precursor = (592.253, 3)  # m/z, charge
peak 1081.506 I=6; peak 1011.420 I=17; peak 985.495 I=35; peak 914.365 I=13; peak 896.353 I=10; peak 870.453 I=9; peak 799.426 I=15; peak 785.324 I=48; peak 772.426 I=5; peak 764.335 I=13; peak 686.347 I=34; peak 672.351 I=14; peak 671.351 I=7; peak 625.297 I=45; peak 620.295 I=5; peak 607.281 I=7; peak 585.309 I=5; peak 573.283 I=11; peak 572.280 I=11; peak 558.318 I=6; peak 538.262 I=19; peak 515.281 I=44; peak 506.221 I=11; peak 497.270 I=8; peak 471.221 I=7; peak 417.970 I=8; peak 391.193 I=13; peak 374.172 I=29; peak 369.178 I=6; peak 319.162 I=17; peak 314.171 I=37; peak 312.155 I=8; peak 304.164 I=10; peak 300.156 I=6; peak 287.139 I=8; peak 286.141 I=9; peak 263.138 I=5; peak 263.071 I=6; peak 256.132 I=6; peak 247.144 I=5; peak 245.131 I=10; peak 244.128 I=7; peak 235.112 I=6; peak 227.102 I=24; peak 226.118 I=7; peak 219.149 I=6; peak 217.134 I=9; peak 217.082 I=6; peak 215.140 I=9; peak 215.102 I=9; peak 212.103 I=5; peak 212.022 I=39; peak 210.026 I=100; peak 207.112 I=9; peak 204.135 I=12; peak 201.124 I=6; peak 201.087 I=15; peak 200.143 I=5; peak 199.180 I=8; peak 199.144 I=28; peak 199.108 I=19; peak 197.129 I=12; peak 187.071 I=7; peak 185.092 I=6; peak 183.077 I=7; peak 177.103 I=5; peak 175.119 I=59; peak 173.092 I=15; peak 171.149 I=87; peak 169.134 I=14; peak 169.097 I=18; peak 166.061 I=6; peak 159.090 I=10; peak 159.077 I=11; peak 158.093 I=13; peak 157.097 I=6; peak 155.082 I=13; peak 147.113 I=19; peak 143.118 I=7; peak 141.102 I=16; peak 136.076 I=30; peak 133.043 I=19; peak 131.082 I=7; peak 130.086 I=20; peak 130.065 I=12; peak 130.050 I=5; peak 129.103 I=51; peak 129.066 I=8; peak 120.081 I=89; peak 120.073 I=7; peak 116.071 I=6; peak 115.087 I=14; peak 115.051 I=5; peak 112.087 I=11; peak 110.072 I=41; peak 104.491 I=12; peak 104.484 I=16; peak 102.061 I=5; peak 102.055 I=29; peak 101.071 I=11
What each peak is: {"175.12": "y1", "304.16": "y2", "391.19": "y3", "538.26": "y4", "625.30": "y5", "785.32": "y6", "914.37": "y7", "1011.42": "y8", "506.22": "y8++", "263.07": "b2", "764.34": "b6", "158.09": "y1-NH3", "287.14": "y2-NH3", "374.17": "y3-NH3", "607.28": "y5-H2O", "896.35": "y7-H2O", "471.22": "int. PFEP", "102.06": "imm E", "112.09": "imm R-NH3", "120.08": "imm F", "133.04": "imm C(cam)"}
Assignment: M[Oxidation]DKPFEPEC[Carbamidomethyl]SFSER [99%]
Mods: oxidation on M1 and carbamidomethylation on C9
Formula: C75H111N19O27S2
Matched intensity: 29%
Bonds covered: 9 of 13
Source protein: Aminotransferase, class I/II (L490_4954, A0ABR4RG70)

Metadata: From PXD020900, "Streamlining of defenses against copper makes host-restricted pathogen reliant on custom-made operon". The sample was sourced from Bordetella bronchiseptica. The study examines how Bordetella species cope with copper excess. Bacteria grown in Stainer-Scholte medium with or without 2 mM CuSO4 were analysed by shotgun proteomics of soluble and insoluble fractions to find copper-induced proteins. Sample details: material: cells; medium: Stainer-Scholte medium. The proteins had been digested by trypsin. The instrument was Q Exactive.